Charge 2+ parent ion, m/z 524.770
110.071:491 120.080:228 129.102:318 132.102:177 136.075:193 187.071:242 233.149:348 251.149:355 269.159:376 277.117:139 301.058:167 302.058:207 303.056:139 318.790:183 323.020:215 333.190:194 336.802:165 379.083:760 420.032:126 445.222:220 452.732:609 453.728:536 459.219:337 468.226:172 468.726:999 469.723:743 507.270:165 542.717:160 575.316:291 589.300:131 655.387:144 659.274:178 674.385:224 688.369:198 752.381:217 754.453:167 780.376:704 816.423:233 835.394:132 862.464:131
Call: ADSTVIEKW (confidence 90%)
PTMs: none; Chemical formula: C47H73N11O16; Calculated monoisotopic mass: 1047.5237 Da; Explained intensity: 9%; Protein: Utrophin (UTRN, P46939); Protein's organism: Homo sapiens
Fragment annotation:
110.071 491 ?
120.080 228 ?
129.102 318 ?
132.102 177 ?
136.075 193 ?
187.071 242 b2
233.149 348 ?
251.149 355 ?
269.159 376 ?
277.117 139 ?
301.058 167 ?
302.058 207 ?
303.056 139 ?
318.790 183 ?
323.020 215 ?
333.190 194 y2
336.802 165 ?
379.083 760 ?
420.032 126 ?
445.222 220 ?
452.732 609 ?
453.728 536 ?
459.219 337 ?
468.226 172 ?
468.726 999 ?
469.723 743 ?
507.270 165 ?
542.717 160 ?
575.316 291 y4
589.300 131 ?
655.387 144 ?
659.274 178 ?
674.385 224 y5
688.369 198 ?
752.381 217 ?
754.453 167 ?
780.376 704 ?
816.423 233 ?
835.394 132 ?
862.464 131 y7

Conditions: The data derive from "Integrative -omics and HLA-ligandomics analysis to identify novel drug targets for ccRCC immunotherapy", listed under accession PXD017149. The material is from Homo sapiens. Sample details: material: tumor tissue; clinical group: clear cell renal cell carcinoma; extract: HLA class I peptides (W6/32 immunoprecipitation). The peptides under study were measured in the absence of a protease digestion step. Instrument = LTQ Orbitrap; fragmentation = HCD.